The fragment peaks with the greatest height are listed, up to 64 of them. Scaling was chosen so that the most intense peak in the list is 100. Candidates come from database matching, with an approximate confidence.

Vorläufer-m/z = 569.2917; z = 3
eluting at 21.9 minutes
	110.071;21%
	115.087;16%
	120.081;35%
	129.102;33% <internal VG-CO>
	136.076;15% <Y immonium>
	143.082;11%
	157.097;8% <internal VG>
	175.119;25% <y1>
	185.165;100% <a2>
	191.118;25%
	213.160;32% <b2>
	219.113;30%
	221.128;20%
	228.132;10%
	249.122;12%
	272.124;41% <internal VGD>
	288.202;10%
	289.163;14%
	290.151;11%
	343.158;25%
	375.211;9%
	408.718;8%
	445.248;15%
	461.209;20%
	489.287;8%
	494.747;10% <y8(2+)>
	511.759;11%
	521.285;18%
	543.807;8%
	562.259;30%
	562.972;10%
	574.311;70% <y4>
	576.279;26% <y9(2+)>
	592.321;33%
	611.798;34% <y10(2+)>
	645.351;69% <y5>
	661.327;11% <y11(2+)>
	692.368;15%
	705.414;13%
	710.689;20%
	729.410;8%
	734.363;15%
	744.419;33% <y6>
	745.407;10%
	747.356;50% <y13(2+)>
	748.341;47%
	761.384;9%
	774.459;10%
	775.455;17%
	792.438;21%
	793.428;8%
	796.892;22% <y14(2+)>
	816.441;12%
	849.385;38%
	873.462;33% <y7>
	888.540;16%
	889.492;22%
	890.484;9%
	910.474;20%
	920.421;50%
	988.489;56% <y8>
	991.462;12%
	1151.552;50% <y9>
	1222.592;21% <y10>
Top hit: IVGDVAYDEVAPKC(+71.04)R (moderate)

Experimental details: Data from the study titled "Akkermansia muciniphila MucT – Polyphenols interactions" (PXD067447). The sample comes from Akkermansia muciniphila ATCC BAA-835. Experimental condition: strain: MucT (ATCC BAA-835); material: cells; medium: basal medium; treatment: vehicle control; time: 12 h. Cleavage enzyme: trypsin. Acquisition details: instrument Orbitrap Exploris 480, fragmentation HCD.